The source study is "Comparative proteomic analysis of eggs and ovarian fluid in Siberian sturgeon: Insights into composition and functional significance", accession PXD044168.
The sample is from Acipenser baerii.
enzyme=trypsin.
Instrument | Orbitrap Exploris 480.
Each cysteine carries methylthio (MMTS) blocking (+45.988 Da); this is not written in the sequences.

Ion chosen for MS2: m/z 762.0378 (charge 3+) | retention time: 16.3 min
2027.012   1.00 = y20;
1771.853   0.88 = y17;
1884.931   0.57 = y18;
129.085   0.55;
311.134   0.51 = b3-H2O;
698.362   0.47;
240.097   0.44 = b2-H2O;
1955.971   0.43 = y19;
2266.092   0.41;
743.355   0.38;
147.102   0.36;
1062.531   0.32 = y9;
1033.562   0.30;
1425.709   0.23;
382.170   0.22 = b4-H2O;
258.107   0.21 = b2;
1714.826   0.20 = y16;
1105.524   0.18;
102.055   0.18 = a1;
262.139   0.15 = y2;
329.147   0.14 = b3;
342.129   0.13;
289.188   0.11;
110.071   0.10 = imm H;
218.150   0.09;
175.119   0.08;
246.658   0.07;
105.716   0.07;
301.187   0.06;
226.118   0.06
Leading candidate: EQAALGSHGNSAVEVDKETVDK (fairly confident)
Molecular formula: C94H154N28O38
Calculated mass: 2283.0979 Da
Intensity explained: 60%
Observed mass: 2283.092 Da
Order not fixed by the main ion series: E1-Q2, S7-V13, E14-V20, D21-K22